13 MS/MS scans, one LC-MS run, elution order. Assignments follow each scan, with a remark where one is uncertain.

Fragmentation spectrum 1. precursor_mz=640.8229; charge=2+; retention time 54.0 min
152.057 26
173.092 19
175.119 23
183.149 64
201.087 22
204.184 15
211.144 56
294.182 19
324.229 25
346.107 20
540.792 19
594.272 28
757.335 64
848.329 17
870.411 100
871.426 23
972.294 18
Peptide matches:
- AEPILYGSESSK, good
PTMs: none
Formula: C56H89N13O21
Theoretical neutral mass: 1279.6296 Da
Mass error: +1.3 ppm
Protein: Uncharacterized protein aq_097 (aq_097, O66504)
Fragment matches: a2 at 173.092 | int(PI-CO) at 183.149 | b2 at 201.087 | int(PI) at 211.144 | int(PIL) at 324.229 | y6 at 594.272 | y7 at 757.335 | y8 at 870.411

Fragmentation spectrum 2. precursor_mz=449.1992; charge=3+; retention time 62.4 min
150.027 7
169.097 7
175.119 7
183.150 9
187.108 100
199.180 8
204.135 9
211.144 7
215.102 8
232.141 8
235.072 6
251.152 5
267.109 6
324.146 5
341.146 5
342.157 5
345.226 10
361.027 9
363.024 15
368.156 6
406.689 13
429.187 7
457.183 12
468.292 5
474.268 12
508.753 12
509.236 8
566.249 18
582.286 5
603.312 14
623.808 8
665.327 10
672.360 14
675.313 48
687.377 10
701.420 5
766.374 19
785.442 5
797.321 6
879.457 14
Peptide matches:
- DVDGFHPENMGK, good
PTMs: none
Formula: C57H84N16O20S
Theoretical neutral mass: 1344.5769 Da
Mass error: -0.8 ppm
Protein: Bifunctional protein FolD (folD, O67736)
Fragment matches: a2 at 187.108 | y2 at 204.135 | b2 at 215.102 | int(PEN) at 341.146 | int(GFH) at 342.157 | y7++ at 406.689 | int(DGFH) at 457.183 | y10++ at 566.249 | y6 at 675.313

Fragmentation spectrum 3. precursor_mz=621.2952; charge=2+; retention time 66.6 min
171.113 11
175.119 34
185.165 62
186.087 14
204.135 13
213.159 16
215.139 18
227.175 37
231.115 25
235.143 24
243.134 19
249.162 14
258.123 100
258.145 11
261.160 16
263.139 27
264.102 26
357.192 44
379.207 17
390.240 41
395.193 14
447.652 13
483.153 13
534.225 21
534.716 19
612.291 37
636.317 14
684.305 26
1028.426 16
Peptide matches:
- QQTTVAM[Oxidation]DFGK, tentative
Fragment matches: y2 at 204.135 | parent-H2O++ at 612.291 | y6 at 684.305

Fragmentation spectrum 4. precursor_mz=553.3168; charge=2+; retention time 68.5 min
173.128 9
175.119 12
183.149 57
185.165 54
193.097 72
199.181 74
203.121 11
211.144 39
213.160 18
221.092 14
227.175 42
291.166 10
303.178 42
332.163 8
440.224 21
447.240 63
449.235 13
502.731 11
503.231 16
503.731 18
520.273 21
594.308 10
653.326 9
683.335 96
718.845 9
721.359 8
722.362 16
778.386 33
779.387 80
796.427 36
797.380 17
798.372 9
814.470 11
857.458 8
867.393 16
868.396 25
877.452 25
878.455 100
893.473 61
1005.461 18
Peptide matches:
- VLPLYASASGK, firm
PTMs: none
Formula: C51H84N12O15
Theoretical neutral mass: 1104.6179 Da
Mass error: +1.0 ppm
Protein: Transcriptional regulator (IclR family) (iclR, O66964)
Fragment matches: a2 at 185.165 | b2 at 213.160 | y3 at 291.166 | y9++ at 447.240 | y5 at 449.235 | y6 at 520.273 | y7 at 683.335 | y8-NH3 at 779.387 | y8 at 796.427 | y9 at 893.473

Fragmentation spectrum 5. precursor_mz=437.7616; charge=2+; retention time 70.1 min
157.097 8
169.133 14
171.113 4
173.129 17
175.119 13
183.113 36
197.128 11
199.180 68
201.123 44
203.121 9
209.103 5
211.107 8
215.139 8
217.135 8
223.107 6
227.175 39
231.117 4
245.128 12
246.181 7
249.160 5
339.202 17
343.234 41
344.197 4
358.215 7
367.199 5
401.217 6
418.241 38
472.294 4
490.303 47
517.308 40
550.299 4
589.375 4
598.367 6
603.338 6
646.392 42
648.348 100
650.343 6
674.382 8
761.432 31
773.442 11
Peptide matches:
- ILMVGVSR, firm
PTMs: none
Formula: C38H71N11O10S
Theoretical neutral mass: 873.5106 Da
Mass error: -2.2 ppm
Protein: Dihydropteroate synthase (folP, O67448)
Fragment matches: int(VG) at 157.097 | y1 at 175.119 | a2 at 199.180 | int(MV-CO) at 203.121 | b2 at 227.175 | int(MV) at 231.117 | int(LMV) at 344.197 | b3 at 358.215 | y4-NH3 at 401.217 | y4 at 418.241 | y5 at 517.308 | y6 at 648.348 | y7 at 761.432

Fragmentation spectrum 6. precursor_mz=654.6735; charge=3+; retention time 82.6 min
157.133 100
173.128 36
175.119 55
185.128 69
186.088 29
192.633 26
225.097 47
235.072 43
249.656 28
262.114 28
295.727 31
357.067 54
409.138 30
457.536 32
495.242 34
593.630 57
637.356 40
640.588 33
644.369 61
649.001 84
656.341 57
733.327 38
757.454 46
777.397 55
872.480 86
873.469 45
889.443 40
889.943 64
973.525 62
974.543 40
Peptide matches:
- AISHELGGSHTDIGVELAR, good
PTMs: none
Formula: C83H136N26O29
Theoretical neutral mass: 1960.9967 Da
Mass error: +1.0 ppm
Protein: Ribonuclease Y (rny, O67622)
Fragment matches: a2 at 157.133 | y1 at 175.119 | b2 at 185.128 | int(SH) at 225.097 | b10++ at 495.242 | y6 at 644.369 | parent-NH3+++ at 649.001 | y13++ at 656.341 | y7 at 757.454 | y15++ at 777.397 | y8 at 872.480 | y17++ at 889.443 | y17++ M+1 at 889.943 | y9 at 973.525

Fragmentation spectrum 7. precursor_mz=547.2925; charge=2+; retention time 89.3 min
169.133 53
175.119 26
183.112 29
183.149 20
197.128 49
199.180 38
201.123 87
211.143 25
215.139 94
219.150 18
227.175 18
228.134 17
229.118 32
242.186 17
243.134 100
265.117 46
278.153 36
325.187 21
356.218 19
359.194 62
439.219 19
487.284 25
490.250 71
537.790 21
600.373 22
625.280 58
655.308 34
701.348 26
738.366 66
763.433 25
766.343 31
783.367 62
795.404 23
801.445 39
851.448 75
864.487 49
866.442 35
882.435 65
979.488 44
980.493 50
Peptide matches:
- LEILGEYEK, firm
PTMs: none
Formula: C50H80N10O17
Theoretical neutral mass: 1092.5703 Da
Mass error: +0.1 ppm
Protein: PLD phosphodiesterase domain-containing protein (aq_1852, O67704)
Fragment matches: a2 at 215.139 | b2 at 243.134 | b3 at 356.218 | y3 at 439.219 | y5 at 625.280 | y6 at 738.366 | y7 at 851.448 | y8 at 980.493

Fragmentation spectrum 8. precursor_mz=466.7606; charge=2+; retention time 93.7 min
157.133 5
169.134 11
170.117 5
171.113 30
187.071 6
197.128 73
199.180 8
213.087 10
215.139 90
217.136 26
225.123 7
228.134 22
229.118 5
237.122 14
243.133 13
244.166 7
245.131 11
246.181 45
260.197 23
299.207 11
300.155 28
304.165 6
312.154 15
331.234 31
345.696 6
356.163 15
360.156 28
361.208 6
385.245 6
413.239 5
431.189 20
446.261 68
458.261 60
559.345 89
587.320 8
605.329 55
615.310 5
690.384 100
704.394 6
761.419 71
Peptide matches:
- EIMLDALK, firm
PTMs: none
Formula: C41H73N9O13S
Theoretical neutral mass: 931.5049 Da
Mass error: +1.9 ppm
Protein: Polyribonucleotide nucleotidyltransferase (pnp, O66593)
Fragment matches: int(DA) at 187.071 | a2 at 215.139 | int(IM-CO) at 217.136 | b2-H2O at 225.123 | int(LD) at 229.118 | b2 at 243.133 | int(IM) at 245.131 | y2 at 260.197 | int(LDA) at 300.155 | y3 at 331.234 | y6++ at 345.696 | b3-H2O at 356.163 | int(MLD) at 360.156 | int(LDAL) at 413.239 | y4 at 446.261 | y5 at 559.345 | y6 at 690.384
Another precursor seems to contribute: GLGVFPDVK (2+, m/z 466.27): b2 at 171.113 | b3 at 228.134 | y2 at 246.181 | y3 at 361.208 | y4 at 458.261 | y5 at 605.329 | y6 at 704.394 | y7 at 761.419

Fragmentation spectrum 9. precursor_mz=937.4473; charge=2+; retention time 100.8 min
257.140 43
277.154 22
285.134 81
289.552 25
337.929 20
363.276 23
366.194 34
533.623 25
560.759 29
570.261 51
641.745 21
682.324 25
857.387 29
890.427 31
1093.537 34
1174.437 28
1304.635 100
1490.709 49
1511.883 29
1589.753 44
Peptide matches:
- HFVGEPNPNQLEMYAK, good
PTMs: none
Formula: C84H124N22O25S
Theoretical neutral mass: 1872.8829 Da
Mass error: -1.5 ppm
Protein: DMSO reductase chain A (dmsA, O67280)
Fragment matches: a2 at 257.140 | b2 at 285.134 | b3-H2O at 366.194 | b10++ at 560.759 | b5 at 570.261 | y9 at 1093.537 | y11 at 1304.635 | y13 at 1490.709 | y14 at 1589.753

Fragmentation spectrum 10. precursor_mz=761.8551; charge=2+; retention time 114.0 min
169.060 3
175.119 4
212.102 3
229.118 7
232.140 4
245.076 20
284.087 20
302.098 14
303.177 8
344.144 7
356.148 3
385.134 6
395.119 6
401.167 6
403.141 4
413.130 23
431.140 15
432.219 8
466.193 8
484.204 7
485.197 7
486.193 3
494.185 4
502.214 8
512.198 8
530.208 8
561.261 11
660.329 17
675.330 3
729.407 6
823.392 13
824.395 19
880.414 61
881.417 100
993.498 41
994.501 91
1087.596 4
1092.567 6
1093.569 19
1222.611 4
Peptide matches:
- EGDEVLGYVEEAGR, firm
PTMs: none
Formula: C64H99N17O26
Theoretical neutral mass: 1521.6947 Da
Mass error: +0.6 ppm
Protein: 3-dehydroquinate synthase homolog (aq_1922, O67751)
Fragment matches: b2-H2O at 169.060 | y1 at 175.119 | int(EV) at 229.118 | y2 at 232.140 | int(DE) at 245.076 | b3-H2O at 284.087 | b3 at 302.098 | y3 at 303.177 | int(DEV) at 344.144 | int(GDEV) at 401.167 | b4-H2O at 413.130 | b4 at 431.140 | y4 at 432.219 | a5 at 502.214 | b5-H2O at 512.198 | b5 at 530.208 | y5 at 561.261 | y6 at 660.329 | y7 at 823.392 | y8 at 880.414 | y9 at 993.498 | y10 at 1092.567

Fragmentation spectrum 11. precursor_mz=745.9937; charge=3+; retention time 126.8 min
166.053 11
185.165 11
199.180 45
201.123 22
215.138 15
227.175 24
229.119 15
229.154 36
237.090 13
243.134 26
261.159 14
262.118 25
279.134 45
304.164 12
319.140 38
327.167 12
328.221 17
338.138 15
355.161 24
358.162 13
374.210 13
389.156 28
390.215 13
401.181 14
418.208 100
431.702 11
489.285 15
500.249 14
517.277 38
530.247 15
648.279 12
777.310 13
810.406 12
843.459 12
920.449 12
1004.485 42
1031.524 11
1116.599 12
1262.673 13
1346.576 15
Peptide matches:
- HSHYDHLFEEMYELEEK, tentative
Fragment matches: b6++ at 389.156 | b10++ at 648.279 | b6 at 777.310 | y10 at 1346.576

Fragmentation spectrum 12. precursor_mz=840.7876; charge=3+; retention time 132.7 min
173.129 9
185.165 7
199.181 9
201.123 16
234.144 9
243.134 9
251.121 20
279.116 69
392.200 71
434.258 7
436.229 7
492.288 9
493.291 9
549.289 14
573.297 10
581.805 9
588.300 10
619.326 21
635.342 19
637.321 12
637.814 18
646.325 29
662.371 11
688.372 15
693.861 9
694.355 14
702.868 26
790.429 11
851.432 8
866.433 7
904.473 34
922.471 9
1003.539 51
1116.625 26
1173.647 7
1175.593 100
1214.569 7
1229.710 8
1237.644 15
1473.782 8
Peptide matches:
- QGHIKPTWVDELIVNQIDTVSK, firm
PTMs: none
Formula: C113H182N30O35
Theoretical neutral mass: 2519.3384 Da
Mass error: +1.0 ppm
Protein: Hydrogenase large subunit (mbhL1, O66895)
Fragment matches: int(TV-CO) at 173.129 | int(TV) at 201.123 | y2 at 234.144 | int(EL) at 243.134 | y4 at 434.258 | b4 at 436.229 | y5 at 549.289 | b10-NH3++ at 573.297 | b10++ at 581.805 | b11-H2O++ at 637.321 | b11-NH3++ at 637.814 | b11++ at 646.325 | y6 at 662.371 | b12-H2O++ at 693.861 | b12-NH3++ at 694.355 | b12++ at 702.868 | y7 at 790.429 | y8 at 904.473 | y9 at 1003.539 | y10 at 1116.625 | y11 at 1229.710 | y13 at 1473.782

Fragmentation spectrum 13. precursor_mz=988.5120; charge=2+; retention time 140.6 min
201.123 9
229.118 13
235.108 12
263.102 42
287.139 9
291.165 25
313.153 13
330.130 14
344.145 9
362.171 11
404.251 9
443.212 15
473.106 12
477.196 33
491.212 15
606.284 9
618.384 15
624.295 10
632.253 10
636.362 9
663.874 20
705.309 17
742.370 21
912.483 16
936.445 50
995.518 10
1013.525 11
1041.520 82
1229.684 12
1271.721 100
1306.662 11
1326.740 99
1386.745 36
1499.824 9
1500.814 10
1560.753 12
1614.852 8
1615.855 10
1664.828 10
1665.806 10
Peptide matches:
- FDVDLDPNTEVITLIGSK, good
PTMs: none
Formula: C88H142N20O31
Theoretical neutral mass: 1975.0150 Da
Mass error: -2.8 ppm
Protein: LL-diaminopimelate aminotransferase (dapL, O66630)
Fragment matches: a2 at 235.108 | b2 at 263.102 | y3 at 291.165 | int(PNT) at 313.153 | int(DVD) at 330.130 | int(DLD) at 344.145 | b3 at 362.171 | y4 at 404.251 | int(DVDL) at 443.212 | b4 at 477.196 | y6 at 618.384 | y12++ at 636.362 | b6 at 705.309 | y12 at 1271.721 | y13 at 1386.745 | y14 at 1499.824 | y14 M+1 at 1500.814 | y15 at 1614.852 | y15 M+1 at 1615.855

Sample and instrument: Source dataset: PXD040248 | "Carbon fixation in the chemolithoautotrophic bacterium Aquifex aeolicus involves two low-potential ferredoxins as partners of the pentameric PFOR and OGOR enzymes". Sample origin: Aquifex aeolicus. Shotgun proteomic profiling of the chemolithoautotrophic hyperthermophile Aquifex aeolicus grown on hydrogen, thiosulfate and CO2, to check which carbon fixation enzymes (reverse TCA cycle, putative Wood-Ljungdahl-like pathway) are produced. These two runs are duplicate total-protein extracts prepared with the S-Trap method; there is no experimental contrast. Sample details: strain: VF5; material: cells; medium: SME mineral medium with thiosulfate under H2/CO2; time: late exponential phase; extract: total protein extract (5% SDS), S-Trap digestion. The protein sample was treated with trypsin for digestion. These are HCD spectra acquired on Q Exactive.